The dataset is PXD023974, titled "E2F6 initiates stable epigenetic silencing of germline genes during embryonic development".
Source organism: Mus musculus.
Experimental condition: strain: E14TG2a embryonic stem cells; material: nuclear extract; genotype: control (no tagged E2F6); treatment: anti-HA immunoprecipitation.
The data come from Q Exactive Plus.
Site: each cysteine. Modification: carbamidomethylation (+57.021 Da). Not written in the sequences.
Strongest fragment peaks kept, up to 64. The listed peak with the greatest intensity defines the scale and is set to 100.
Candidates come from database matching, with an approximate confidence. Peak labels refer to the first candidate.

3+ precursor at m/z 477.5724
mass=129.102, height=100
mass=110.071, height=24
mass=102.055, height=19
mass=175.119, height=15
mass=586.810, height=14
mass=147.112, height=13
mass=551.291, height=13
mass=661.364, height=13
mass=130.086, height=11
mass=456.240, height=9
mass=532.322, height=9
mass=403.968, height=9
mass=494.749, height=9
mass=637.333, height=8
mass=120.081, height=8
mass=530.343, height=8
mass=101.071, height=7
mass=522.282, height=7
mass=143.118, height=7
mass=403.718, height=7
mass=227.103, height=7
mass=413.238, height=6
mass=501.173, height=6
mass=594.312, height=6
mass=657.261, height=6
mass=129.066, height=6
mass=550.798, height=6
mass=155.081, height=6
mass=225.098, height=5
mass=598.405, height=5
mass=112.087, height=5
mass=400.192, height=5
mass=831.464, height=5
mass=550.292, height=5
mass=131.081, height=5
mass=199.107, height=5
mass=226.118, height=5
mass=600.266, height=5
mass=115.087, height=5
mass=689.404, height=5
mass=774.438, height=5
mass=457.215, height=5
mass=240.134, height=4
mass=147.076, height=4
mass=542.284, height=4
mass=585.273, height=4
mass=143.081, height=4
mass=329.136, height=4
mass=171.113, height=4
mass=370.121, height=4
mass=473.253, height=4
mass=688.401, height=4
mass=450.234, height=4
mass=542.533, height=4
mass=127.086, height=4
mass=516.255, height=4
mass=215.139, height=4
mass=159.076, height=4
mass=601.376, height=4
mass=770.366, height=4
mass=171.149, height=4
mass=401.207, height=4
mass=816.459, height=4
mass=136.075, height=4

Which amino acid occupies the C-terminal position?
R (arginine).

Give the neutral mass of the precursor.
Result 1429.695 Da; calc: (m/z − 1.00728) × 3.

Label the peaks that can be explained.
175.119 y1, 532.322 y4, 661.364 y5, 774.438 y6, 831.464 y7, 225.098 b2, 501.173 b4, 657.261 b6, 329.136 b6++, 770.366 b7, 456.240 prec-CH4SO+++, 101.071 immonium Q, 102.055 immonium E, 110.071 immonium H, 112.087 immonium R-NH3

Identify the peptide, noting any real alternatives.
HSEM[Oxidation]VGLETQKR (prob. 0.99)